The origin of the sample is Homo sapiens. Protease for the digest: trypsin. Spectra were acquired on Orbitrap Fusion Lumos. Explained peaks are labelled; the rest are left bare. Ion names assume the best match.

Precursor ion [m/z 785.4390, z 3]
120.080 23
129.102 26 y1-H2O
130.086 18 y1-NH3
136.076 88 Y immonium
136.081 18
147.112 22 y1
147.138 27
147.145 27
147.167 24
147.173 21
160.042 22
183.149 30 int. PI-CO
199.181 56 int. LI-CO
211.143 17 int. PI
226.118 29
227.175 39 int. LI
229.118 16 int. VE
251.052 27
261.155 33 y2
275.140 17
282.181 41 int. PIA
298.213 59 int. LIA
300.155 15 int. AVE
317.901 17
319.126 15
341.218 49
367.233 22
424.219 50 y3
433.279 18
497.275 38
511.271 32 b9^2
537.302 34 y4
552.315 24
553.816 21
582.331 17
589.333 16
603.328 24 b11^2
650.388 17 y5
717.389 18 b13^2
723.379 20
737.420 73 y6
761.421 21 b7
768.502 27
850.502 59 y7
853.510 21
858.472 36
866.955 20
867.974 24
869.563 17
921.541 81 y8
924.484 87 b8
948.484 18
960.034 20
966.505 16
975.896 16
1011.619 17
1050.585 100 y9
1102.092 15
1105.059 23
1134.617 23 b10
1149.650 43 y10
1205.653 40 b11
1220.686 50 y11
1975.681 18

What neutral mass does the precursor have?
Subtract 1.00728 from the m/z and multiply the result by 3: 2353.295 Da.

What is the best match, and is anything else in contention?
YN[Deamidated]GKLIAYPIAVEALSLIYNK (fairly high)

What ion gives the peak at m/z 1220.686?
The peak at m/z 1220.686 is assigned to y11, which represents the last 11 residues (AVEALSLIYNK), charge 1+.

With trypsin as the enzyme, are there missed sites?
1 in total, after K4.

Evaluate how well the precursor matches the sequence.
A theoretical m/z of 785.4384 puts the error at +0.8 ppm.

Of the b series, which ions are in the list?
b7, b8, b9, b10, b11 and b13.